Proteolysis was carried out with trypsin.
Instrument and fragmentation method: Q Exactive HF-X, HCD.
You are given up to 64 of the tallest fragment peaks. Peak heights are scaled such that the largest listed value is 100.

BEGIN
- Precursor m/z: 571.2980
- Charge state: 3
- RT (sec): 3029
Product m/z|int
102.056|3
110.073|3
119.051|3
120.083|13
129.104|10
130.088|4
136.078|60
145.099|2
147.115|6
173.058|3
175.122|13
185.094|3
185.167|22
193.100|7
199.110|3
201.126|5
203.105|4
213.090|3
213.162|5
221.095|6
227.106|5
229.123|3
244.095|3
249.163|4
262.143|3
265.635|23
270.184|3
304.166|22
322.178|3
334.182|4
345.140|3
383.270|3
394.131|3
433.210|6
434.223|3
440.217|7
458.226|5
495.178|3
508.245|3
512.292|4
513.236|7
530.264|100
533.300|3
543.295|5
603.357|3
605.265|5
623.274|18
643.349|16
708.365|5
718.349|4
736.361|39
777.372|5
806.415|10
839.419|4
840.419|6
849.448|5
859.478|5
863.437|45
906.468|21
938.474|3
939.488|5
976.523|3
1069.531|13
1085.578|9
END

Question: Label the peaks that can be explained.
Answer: immonium E = 102.056; immonium Y = 136.078; y1 = 175.122; internal-GY-CO = 193.100; internal-PE-CO = 199.110; internal-DI-CO = 201.126; internal-GY = 221.095; internal-PE = 227.106; internal-DI = 229.123; y4²⁺ = 265.635; y2 = 304.166; y5²⁺ = 322.178; internal-IGY = 334.182; internal-DYD = 394.131; y3 = 433.210; internal-TDYD = 495.178; b4 = 508.245; y4-NH3 = 513.236; y4 = 530.264; b5-H2O = 605.265; b5 = 623.274; y5 = 643.349; a6 = 708.365; b6-H2O = 718.349; b6 = 736.361; y6 = 806.415; b7 = 849.448; y7 = 863.437; b8 = 906.468; y8 = 976.523; b9 = 1069.531

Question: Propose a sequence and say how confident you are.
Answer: KTDYDIIGYLPEER
Confidence: confident, 99%
Close rivals: none

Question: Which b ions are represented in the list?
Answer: b4, b5, b6, b7, b8 and b9.

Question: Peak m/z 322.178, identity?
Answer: m/z 322.178: y5²⁺, the last 5 residues (LPEER), charge 2+.